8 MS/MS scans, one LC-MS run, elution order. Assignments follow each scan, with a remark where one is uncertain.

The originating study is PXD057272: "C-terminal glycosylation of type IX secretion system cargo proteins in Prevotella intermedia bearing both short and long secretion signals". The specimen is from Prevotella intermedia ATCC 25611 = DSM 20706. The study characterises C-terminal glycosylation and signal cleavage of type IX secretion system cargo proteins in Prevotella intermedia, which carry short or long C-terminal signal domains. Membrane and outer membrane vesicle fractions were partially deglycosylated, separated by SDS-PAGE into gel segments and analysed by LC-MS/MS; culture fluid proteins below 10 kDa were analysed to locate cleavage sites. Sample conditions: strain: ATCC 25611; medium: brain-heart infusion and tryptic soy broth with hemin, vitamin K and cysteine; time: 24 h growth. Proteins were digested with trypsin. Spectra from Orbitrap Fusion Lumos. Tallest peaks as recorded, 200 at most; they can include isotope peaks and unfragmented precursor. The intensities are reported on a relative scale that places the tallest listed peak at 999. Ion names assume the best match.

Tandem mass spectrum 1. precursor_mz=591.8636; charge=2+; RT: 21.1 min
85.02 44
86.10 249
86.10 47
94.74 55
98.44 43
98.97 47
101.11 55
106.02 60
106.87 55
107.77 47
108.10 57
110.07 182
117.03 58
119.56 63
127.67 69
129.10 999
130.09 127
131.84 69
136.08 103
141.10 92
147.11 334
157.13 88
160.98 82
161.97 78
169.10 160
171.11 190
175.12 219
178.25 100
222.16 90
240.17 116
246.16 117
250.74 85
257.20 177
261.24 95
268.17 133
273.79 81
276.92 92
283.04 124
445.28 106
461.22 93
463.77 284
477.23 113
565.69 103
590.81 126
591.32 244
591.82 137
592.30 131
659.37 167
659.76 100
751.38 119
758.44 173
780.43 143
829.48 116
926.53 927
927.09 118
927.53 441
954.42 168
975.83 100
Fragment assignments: 86.10 (immonium L/I), 101.11 (a1+), 129.10 (y1-H2O+), 130.09 (y1-NH3+), 147.11 (y1+), 240.17 (b2-NH3+), 257.20 (b2+), 268.17 (internal-PAV), 445.28 (y4+), 463.77 (y9++), 659.37 (y6+), 758.44 (y7+), 829.48 (y8+), 926.53 (y9+), 927.53 (y9+ isotope)
Top hit: KKPAVAE(+14.02)ANIK
Match probability: 85%
Alternative assignments: none
Monoisotopic mass: 1181.7132 Da; Matched intensity: 50%; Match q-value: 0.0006; Order not fixed by the main ion series: A6-E7, A8-I10

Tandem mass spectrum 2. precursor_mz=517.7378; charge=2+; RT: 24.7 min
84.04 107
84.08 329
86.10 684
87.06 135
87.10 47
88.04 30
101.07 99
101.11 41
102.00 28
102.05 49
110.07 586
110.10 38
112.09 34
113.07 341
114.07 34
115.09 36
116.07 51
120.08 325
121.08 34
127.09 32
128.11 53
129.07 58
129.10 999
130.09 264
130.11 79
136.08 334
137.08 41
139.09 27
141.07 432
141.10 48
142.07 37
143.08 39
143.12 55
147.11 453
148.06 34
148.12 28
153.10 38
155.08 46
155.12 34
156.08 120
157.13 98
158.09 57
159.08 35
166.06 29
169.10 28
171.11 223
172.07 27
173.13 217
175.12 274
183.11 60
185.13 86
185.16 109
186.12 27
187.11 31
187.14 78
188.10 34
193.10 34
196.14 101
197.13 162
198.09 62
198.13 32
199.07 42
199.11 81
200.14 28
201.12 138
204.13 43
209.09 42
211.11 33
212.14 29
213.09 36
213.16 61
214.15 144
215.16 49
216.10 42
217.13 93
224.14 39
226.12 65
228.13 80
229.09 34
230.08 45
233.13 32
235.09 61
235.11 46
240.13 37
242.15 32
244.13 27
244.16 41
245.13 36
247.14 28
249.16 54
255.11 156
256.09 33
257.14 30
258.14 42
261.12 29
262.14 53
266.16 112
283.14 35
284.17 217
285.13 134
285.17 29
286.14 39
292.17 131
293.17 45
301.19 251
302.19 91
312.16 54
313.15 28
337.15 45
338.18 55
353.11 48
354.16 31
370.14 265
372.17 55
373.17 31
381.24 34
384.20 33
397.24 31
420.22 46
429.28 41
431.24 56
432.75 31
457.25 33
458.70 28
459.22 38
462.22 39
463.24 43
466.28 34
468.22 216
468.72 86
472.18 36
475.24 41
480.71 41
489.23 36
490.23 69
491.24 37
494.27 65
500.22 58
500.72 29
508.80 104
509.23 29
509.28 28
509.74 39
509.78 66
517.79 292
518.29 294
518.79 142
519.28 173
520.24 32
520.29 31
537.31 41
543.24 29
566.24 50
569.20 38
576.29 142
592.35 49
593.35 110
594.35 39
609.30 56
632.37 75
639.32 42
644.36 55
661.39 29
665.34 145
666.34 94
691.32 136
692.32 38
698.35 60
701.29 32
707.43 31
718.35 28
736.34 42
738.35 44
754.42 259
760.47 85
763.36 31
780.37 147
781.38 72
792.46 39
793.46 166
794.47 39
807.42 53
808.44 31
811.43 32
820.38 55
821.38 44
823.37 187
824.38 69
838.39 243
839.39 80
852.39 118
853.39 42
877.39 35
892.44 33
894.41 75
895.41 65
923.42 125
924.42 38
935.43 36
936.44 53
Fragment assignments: 84.04 (b1+), 84.08 (immonium K-NH3), 87.06 (immonium N), 88.04 (immonium D), 101.11 (immonium K), 110.07 (immonium H), 113.07 (a2+), 114.07 (a2+ isotope), 120.08 (immonium F), 121.08 (immonium F isotope), 129.10 (y1-H2O+), 130.09 (y1-NH3+), 130.11 (y1-H2O+ isotope), 141.07 (b2+), 142.07 (b2+ isotope), 147.11 (y1+), 148.12 (y1+ isotope), 255.11 (b3+), 266.16 (y2-H2O+), 284.17 (y2+), 285.17 (y2+ isotope), 353.11 (b4-NH3+), 354.16 (internal-SFH-H2O), 370.14 (b4+), 372.17 (internal-SFH), 431.24 (y3+), 509.23 (p-NH3++), 665.34 (y5+), 666.34 (y5+ isotope), 780.37 (y6+), 781.38 (y6+ isotope), 877.39 (y7-NH3+), 894.41 (y7+), 895.41 (y7+ isotope)
Top hit: (+26.02)-GGNDFSFHK
Match probability: 85%
Alternative assignments: none
Monoisotopic mass: 1033.4617 Da; Matched intensity: 33%; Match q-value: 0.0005; Order not fixed by the main ion series: F5-S6

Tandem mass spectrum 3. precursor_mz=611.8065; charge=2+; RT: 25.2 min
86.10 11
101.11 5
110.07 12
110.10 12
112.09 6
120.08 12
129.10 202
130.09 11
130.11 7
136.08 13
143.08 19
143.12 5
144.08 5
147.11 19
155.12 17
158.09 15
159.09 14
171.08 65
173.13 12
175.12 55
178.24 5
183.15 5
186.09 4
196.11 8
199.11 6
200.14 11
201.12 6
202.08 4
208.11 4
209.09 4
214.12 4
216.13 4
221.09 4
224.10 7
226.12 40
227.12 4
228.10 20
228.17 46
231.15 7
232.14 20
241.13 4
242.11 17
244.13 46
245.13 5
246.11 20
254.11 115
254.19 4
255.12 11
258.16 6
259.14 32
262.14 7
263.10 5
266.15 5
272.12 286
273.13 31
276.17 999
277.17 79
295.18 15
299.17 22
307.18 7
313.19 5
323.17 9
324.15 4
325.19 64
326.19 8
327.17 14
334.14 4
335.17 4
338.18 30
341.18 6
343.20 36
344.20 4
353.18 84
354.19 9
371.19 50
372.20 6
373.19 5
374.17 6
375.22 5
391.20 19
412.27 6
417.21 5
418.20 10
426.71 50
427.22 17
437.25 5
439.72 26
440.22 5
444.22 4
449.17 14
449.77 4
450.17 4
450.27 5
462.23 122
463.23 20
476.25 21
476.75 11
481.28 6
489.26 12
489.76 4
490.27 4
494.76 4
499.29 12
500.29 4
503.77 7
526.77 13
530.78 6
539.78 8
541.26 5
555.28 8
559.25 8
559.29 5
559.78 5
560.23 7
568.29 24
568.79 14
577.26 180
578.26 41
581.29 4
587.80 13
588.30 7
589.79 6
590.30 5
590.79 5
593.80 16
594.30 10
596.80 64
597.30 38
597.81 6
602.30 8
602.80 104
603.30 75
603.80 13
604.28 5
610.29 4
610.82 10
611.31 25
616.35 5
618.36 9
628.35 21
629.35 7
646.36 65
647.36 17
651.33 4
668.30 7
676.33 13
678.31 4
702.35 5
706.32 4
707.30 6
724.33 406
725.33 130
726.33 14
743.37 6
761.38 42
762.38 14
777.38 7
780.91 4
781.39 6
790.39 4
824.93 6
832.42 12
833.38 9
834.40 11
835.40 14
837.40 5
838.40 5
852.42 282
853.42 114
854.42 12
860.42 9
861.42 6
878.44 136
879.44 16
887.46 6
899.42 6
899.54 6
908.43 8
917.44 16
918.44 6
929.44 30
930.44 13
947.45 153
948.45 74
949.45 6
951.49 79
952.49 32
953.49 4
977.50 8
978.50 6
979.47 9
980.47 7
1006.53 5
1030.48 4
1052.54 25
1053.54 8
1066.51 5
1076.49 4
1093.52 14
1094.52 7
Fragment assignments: 101.11 (immonium K), 112.09 (immonium R-NH3), 120.08 (immonium F), 143.08 (a2+), 158.09 (y1-NH3+), 171.08 (b2+), 173.13 (internal-TV-CO), 175.12 (y1+), 201.12 (internal-TV), 228.17 (internal-VK), 244.13 (a3+), 245.13 (a3+ isotope), 254.11 (b3-H2O+), 255.12 (b3-H2O+ isotope), 258.16 (y2-H2O+), 259.14 (y2-NH3+), 263.10 (internal-FD), 272.12 (b3+), 273.13 (b3+ isotope), 276.17 (y2+), 277.17 (y2+ isotope), 334.14 (internal-FDA), 343.20 (a4+), 344.20 (a4+ isotope), 353.18 (b4-H2O+), 354.19 (b4-H2O+ isotope), 371.19 (b4+), 372.20 (b4+ isotope), 373.19 (y3-H2O+), 374.17 (y3-NH3+), 391.20 (y3+), 418.20 (y7-NH3++), 426.71 (y7++), 427.22 (y7++ isotope), 444.22 (y4-H2O+), 449.17 (internal-FDAD), 450.17 (internal-FDAD isotope), 462.23 (y4+), 463.23 (y4+ isotope), 476.25 (y8++), 476.75 (y8++ isotope), 481.28 (b5-H2O+), 490.27 (internal-VKFD), 499.29 (b5+), 500.29 (b5+ isotope), 526.77 (y9++), 555.28 (y10++), 559.25 (y5-H2O+), 560.23 (y5-NH3+), 577.26 (y5+), 578.26 (y5+ isotope), 602.80 (p-H2O++), 603.30 (p-H2O++ isotope), 603.80 (p-H2O++ 2nd isotope), 618.36 (a6+), 628.35 (b6-H2O+), 629.35 (b6-H2O+ isotope), 646.36 (b6+), 647.36 (b6+ isotope), 706.32 (y6-H2O+), 707.30 (y6-NH3+), 724.33 (y6+), 725.33 (y6+ isotope), 726.33 (y6+ 2nd isotope), 743.37 (b7-H2O+), 761.38 (b7+), 762.38 (b7+ isotope), 832.42 (b8+), 834.40 (y7-H2O+), 835.40 (y7-NH3+), 852.42 (y7+), 853.42 (y7+ isotope), 854.42 (y7+ 2nd isotope), 929.44 (b9-H2O+), 930.44 (b9-H2O+ isotope), 947.45 (b9+), 948.45 (b9+ isotope), 949.45 (b9+ 2nd isotope), 951.49 (y8+), 952.49 (y8+ isotope), 953.49 (y8+ 2nd isotope), 1030.48 (b10-H2O+), 1052.54 (y9+), 1053.54 (y9+ isotope)
Top hit: (+26.02)-SGTVKFDADTR
Match probability: 75%
Alternative assignments: none

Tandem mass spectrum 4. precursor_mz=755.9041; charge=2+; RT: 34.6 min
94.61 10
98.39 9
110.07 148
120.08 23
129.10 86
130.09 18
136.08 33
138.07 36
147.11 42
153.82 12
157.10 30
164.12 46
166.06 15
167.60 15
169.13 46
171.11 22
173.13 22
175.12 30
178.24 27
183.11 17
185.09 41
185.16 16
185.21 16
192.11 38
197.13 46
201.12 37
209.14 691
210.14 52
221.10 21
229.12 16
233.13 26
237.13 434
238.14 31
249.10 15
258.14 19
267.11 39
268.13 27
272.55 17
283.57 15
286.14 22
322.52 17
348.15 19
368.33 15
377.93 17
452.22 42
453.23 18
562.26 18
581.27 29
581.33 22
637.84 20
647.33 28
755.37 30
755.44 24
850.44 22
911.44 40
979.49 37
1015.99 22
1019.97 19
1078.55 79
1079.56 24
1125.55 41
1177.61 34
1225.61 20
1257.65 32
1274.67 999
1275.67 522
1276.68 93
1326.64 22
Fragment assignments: 110.07 (immonium H), 136.08 (immonium Y), 169.13 (internal-VP-CO), 175.12 (y1+), 197.13 (internal-VP), 201.12 (internal-VE-CO), 209.14 (a2+), 210.14 (a2+ isotope), 229.12 (internal-VE), 237.13 (b2+), 238.14 (b2+ isotope), 258.14 (internal-EK(+27.99)-CO), 268.13 (internal-EK(+27.99)-H2O), 286.14 (internal-EK(+27.99)), 452.22 (y4+), 453.23 (y4+ isotope), 581.27 (y5+), 581.33 (internal-PVVEK(+27.99)), 637.84 (y11++), 850.44 (y7+), 979.49 (y8+), 1078.55 (y9+), 1079.56 (y9+ isotope), 1177.61 (y10+), 1257.65 (y11-NH3+), 1274.67 (y11+), 1275.67 (y11+ isotope), 1276.68 (y11+ 2nd isotope)
Top hit: HVPVVEK(+27.99)IEGGYR
Match probability: 85%
Alternative assignments: none
Monoisotopic mass: 1509.7940 Da; Matched intensity: 78%; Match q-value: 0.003; Order not fixed by the main ion series: H1-V2, K7-I8, G10-Y12

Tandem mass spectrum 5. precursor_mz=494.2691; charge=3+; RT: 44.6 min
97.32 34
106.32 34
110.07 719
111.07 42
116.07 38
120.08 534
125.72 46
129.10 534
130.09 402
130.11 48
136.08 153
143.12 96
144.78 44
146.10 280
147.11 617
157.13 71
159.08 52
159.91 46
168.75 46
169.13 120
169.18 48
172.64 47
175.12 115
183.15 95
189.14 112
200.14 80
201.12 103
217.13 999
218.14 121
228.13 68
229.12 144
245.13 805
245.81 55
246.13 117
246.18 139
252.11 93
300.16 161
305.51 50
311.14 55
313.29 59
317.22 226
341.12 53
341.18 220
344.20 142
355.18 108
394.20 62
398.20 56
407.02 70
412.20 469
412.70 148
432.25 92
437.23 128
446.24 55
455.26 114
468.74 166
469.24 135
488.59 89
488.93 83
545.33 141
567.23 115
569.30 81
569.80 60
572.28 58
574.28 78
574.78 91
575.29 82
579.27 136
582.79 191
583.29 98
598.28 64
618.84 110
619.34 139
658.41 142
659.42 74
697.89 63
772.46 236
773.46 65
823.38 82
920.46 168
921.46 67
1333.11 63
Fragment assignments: 110.07 (immonium H), 111.07 (immonium H isotope), 120.08 (immonium F), 129.10 (y1-H2O+), 130.09 (y1-NH3+), 130.11 (y1-H2O+ isotope), 146.10 (a1+), 147.11 (y1+), 200.14 (internal-NI-CO), 201.12 (internal-LD-CO), 217.13 (a2+), 218.14 (a2+ isotope), 228.13 (internal-NI), 229.12 (internal-LD), 245.13 (b2+), 246.13 (b2+ isotope), 246.18 (y2+), 252.11 (internal-NH), 300.16 (internal-LDA), 317.22 (y3+), 344.20 (b3+), 355.18 (b6++), 412.20 (b7++), 412.70 (b7++ isotope), 432.25 (y4+), 455.26 (y8++), 468.74 (b8++), 469.24 (b8++ isotope), 488.59 (p-NH3+++), 488.93 (p-NH3+++ isotope), 545.33 (y5+), 569.30 (y10++), 572.28 (b5+), 574.28 (b10-NH3++), 574.78 (b10-NH3++ isotope), 575.29 (b10-NH3++ 2nd isotope), 582.79 (b10++), 583.29 (b10++ isotope), 618.84 (y11++), 619.34 (y11++ isotope), 658.41 (y6+), 659.42 (y6+ isotope), 772.46 (y7+), 773.46 (y7+ isotope), 823.38 (b7+)
Top hit: (+26.02)-FAVNNHNILDAVK
Match probability: 85%
Alternative assignments: none
Monoisotopic mass: 1479.7834 Da; Matched intensity: 77%; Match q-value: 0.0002; Order not fixed by the main ion series: F1-A2

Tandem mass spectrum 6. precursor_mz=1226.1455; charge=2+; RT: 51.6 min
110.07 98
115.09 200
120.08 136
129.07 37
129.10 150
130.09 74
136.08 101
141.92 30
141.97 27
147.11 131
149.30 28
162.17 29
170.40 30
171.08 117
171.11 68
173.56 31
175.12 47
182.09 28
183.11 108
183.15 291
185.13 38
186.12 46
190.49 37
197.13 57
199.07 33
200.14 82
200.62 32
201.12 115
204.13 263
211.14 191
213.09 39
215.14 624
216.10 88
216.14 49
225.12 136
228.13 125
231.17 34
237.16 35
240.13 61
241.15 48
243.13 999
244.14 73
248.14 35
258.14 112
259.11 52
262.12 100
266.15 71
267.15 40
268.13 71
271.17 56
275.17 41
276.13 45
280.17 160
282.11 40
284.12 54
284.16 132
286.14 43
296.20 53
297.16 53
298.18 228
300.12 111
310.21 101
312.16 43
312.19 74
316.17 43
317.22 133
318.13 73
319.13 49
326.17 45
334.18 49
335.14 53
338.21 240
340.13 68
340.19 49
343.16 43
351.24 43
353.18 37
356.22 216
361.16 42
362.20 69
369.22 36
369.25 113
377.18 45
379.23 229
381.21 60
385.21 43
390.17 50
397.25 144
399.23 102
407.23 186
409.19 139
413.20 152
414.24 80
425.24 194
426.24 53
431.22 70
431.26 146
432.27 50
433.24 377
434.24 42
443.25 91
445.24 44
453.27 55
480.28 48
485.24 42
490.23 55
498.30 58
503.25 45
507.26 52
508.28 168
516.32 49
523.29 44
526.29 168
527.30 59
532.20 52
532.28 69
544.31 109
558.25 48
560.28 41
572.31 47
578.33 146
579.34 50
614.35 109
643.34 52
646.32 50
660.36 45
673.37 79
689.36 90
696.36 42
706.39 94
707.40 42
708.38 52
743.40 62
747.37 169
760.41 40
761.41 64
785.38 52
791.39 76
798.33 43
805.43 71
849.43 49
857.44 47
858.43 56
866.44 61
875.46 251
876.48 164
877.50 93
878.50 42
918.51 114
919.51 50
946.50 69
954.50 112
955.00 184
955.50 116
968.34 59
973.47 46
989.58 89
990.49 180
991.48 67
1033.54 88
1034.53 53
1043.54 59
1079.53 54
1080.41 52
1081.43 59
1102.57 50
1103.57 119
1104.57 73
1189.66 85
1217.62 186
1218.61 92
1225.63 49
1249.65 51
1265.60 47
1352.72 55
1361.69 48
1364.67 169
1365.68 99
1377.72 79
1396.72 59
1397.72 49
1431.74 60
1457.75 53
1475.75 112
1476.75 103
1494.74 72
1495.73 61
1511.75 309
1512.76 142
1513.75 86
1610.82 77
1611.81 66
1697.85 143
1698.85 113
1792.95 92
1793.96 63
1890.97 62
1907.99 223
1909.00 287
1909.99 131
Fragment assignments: 120.08 (immonium F), 129.10 (y1-H2O+), 130.09 (y1-NH3+), 147.11 (y1+), 183.11 (internal-IS-H2O), 183.15 (internal-PI-CO), 185.13 (internal-IA), 200.14 (internal-NI-CO), 201.12 (internal-IS), 211.14 (internal-PI), 215.14 (a2+), 216.10 (internal-NT), 216.14 (a2+ isotope), 225.12 (b2-H2O+), 228.13 (internal-NI), 243.13 (b2+), 244.14 (b2+ isotope), 258.14 (y2-NH3+), 262.12 (internal-FN), 268.13 (internal-STP-H2O), 275.17 (y2+), 280.17 (internal-PIS-H2O), 286.14 (internal-STP), 298.18 (internal-PIS), 312.19 (internal-TPI), 316.17 (internal-SVF-H2O), 334.18 (internal-SVF), 338.21 (b3-H2O+), 343.16 (internal-NID), 356.22 (b3+), 362.20 (y3+), 397.25 (internal-PISV), 399.23 (internal-ISTP), 409.19 (internal-FFN), 425.24 (b4-H2O+), 433.24 (y4+), 434.24 (y4+ isotope), 443.25 (b4+), 490.23 (internal-FNID), 526.29 (b5-H2O+), 527.30 (b5-H2O+ isotope), 544.31 (internal-PISVF), 643.34 (y6-NH3+), 660.36 (y6+), 743.40 (y7-H2O+), 747.37 (y13-H2O++), 761.41 (y7+), 849.43 (y15++), 857.44 (y8-H2O+), 858.43 (y8-NH3+), 875.46 (y8+), 954.50 (y17++), 955.00 (y17++ isotope), 955.50 (y17++ 2nd isotope), 973.47 (y9-NH3+), 990.49 (y9+), 991.48 (y9+ isotope), 1103.57 (y10+), 1104.57 (y10+ isotope), 1217.62 (y11+), 1218.61 (y11+ isotope), 1364.67 (y12+), 1365.68 (y12+ isotope), 1494.74 (y13-NH3+), 1495.73 (y13-NH3+ isotope), 1511.75 (y13+), 1512.76 (y13+ isotope), 1513.75 (y13+ 2nd isotope), 1610.82 (y14+), 1611.81 (y14+ isotope), 1697.85 (y15+), 1698.85 (y15+ isotope), 1890.97 (y17-NH3+), 1907.99 (y17+), 1909.00 (y17+ isotope), 1909.99 (y17+ 2nd isotope)
Top hit: ELISTPISVFFNIDNTNIASQK
Match probability: 75%
Alternative assignments: none

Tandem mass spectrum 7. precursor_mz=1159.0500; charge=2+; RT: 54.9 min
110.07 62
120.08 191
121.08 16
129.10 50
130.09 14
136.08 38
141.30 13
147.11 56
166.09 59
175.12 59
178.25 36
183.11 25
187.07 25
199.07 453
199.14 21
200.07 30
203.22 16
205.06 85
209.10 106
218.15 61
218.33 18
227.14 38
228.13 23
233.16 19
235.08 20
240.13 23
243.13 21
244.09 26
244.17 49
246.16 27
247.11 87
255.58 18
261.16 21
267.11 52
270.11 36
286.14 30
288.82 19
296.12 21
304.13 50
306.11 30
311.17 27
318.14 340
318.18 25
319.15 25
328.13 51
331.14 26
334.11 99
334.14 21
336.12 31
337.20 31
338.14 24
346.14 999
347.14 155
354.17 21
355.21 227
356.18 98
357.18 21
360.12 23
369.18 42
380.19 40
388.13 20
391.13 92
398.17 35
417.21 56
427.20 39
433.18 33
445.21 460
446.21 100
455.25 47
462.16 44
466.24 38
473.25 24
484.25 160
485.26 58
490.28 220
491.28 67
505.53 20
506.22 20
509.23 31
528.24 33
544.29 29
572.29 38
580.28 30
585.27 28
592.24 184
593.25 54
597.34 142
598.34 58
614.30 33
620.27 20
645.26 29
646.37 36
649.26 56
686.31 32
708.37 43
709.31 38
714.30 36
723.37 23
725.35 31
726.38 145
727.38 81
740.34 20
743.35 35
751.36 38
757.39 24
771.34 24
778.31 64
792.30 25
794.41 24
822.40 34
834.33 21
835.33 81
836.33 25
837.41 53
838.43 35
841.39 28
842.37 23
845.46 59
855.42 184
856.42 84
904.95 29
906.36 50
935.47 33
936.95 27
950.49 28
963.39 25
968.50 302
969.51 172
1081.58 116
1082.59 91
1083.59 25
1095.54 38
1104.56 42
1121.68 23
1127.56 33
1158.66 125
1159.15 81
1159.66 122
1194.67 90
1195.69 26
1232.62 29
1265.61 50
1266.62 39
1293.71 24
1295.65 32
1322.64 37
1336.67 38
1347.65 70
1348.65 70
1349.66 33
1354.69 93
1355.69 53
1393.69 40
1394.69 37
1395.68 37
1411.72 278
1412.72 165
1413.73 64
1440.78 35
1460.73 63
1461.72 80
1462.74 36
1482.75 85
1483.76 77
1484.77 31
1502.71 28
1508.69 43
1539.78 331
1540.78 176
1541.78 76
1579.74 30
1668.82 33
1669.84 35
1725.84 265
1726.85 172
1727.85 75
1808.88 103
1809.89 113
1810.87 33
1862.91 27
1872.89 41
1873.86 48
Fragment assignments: 110.07 (immonium H), 120.08 (immonium F), 121.08 (immonium F isotope), 129.10 (y1-H2O+), 130.09 (y1-NH3+), 147.11 (y1+), 187.07 (internal-GE), 199.07 (b2+), 200.07 (b2+ isotope), 205.06 (internal-M(+15.99)G), 209.10 (internal-HA), 218.15 (y2+), 243.13 (internal-LE), 244.09 (internal-GEG), 247.11 (internal-VM(+15.99)), 267.11 (internal-EH), 304.13 (internal-VM(+15.99)G), 318.14 (a3+), 319.15 (a3+ isotope), 328.13 (b3-H2O+), 331.14 (internal-GC(+57.02)L), 334.11 (internal-M(+15.99)GE), 337.20 (y3-H2O+), 338.14 (internal-EHA), 346.14 (b3+), 347.14 (b3+ isotope), 355.21 (y3+), 380.19 (internal-LEH), 391.13 (internal-M(+15.99)GEG), 417.21 (a4+), 427.20 (b4-H2O+), 433.18 (internal-VM(+15.99)GE), 445.21 (b4+), 446.21 (b4+ isotope), 466.24 (y4-H2O+), 484.25 (y4+), 485.26 (internal-ILEE), 509.23 (internal-ELEH), 528.24 (b5-CH4SO+), 585.27 (b6-CH4SO+), 592.24 (b5+), 593.25 (b5+ isotope), 597.34 (y5+), 598.34 (y5+ isotope), 649.26 (b6+), 708.37 (y6-H2O+), 714.30 (b7-CH4SO+), 726.38 (y6+), 727.38 (y6+ isotope), 778.31 (b7+), 835.33 (b8+), 836.33 (b8+ isotope), 837.41 (y7-H2O+), 842.37 (b9-CH4SO+), 855.42 (y7+), 856.42 (y7+ isotope), 904.95 (y17-CH4SO++), 906.36 (b9+), 936.95 (y17++), 950.49 (y8-H2O+), 963.39 (b10+), 968.50 (y8+), 969.51 (y8+ isotope), 1081.58 (y9+), 1082.59 (y9+ isotope), 1083.59 (y9+ 2nd isotope), 1194.67 (y10+), 1354.69 (y11+), 1355.69 (y11+ isotope), 1411.72 (y12+), 1412.72 (y12+ isotope), 1413.73 (y12+ 2nd isotope), 1482.75 (y13+), 1483.76 (y13+ isotope), 1484.77 (y13+ 2nd isotope), 1539.78 (y14+), 1540.78 (y14+ isotope), 1541.78 (y14+ 2nd isotope), 1668.82 (y15+), 1669.84 (y15+ isotope), 1725.84 (y16+), 1726.85 (y16+ isotope), 1727.85 (y16+ 2nd isotope), 1808.88 (y17-CH4SO+), 1809.89 (y17-CH4SO+ isotope), 1810.87 (y17-CH4SO+ 2nd isotope), 1872.89 (y17+)
Top hit: (+26.02)-DGFVM(+15.99)GEGAGC(+57.02)LILEELEHAK
Match probability: 90%
Alternative assignments: none
Monoisotopic mass: 2316.0766 Da; Matched intensity: 72%; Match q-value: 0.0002; Order not fixed by the main ion series: D1-G2

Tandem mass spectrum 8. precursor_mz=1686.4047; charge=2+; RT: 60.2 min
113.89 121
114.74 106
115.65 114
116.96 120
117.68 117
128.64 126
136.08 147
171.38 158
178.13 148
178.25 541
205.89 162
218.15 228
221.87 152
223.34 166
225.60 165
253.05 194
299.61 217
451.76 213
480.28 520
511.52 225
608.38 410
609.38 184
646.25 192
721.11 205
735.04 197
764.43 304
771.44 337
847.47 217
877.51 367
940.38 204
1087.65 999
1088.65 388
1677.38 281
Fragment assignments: 136.08 (immonium Y), 218.15 (y2+), 480.28 (y4+), 608.38 (internal-PILANV), 609.38 (internal-PILANV isotope), 764.43 (y7+), 877.51 (y8+), 1087.65 (y10+), 1088.65 (y10+ isotope)
Top hit: TGISTDDIDGTLTFKLDYINVPILANVYVAK picked at isotope +2
Match probability: 60%
Alternative assignments: none